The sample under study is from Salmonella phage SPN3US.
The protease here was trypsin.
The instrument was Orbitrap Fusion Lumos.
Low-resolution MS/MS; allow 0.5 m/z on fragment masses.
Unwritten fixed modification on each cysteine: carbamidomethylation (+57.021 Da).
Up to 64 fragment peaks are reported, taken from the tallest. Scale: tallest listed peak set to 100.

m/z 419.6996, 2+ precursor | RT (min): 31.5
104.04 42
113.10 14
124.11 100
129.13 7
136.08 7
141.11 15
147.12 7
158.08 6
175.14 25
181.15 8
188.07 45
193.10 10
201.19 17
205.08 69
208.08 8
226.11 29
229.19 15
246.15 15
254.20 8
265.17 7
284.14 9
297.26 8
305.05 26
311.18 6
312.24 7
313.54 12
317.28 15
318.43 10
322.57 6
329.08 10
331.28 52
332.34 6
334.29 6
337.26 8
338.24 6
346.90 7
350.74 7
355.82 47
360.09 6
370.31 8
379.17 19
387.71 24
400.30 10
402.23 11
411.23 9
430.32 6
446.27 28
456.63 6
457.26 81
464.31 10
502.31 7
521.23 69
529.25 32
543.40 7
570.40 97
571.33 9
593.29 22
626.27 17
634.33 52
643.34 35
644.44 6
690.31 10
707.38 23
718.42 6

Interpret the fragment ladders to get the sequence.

Neutral mass 837.385 Da (precursor m/z 419.6996, 2+).

y series, reading in from the C-terminus, initial value water plus a proton (19.018):
y1 175.14: +156.12 = R
y2 246.15: +71.01 = A
y3 317.28: +71.13 = A
y4 464.31: +147.03 = tentatively F, or M(+15.99)
y5 521.23: +56.92 = G
y6 634.33: +113.10 = L/I
MH+ exceeds the last y ion by 204.06, corresponding to maybe F + G, or G + M(+15.99); order not shown

With a proton (1.007) as the starting point, the b ladder from the N-terminus reads:
b2 205.08: +204.07 = maybe F + G, or G + M(+15.99); order not shown
b 593.29: +388.21 = a stretch of undetermined residues
From: last b ion; to: whole peptide (MH+ - H2O); difference: 227.09 = maybe A + R, or K/Q + V, or L/I + N; order not shown

These steps get as far as {204.07}LG{147.03}AAR, leaving the gaps open. L = Leu or Ile.

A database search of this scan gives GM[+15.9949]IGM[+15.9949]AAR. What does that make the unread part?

The gap of 204.07 is GM[+15.9949], calculated 204.057.
The gap of 147.03 is M[+15.9949], calculated 147.035.
The whole peptide comes to 837.384 Da, against 837.385 measured.

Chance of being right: 99%
Labelled peaks:
* 205.08 = b(2)
* 521.23 = y(5)
* 634.33 = y(6)
* 175.14 = y(1)
* 593.29 = b(6)
* 317.28 = y(3)
* 229.19 = y(2)-17
* 246.15 = y(2)
* 464.31 = y(4)
* 158.08 = y(1)-17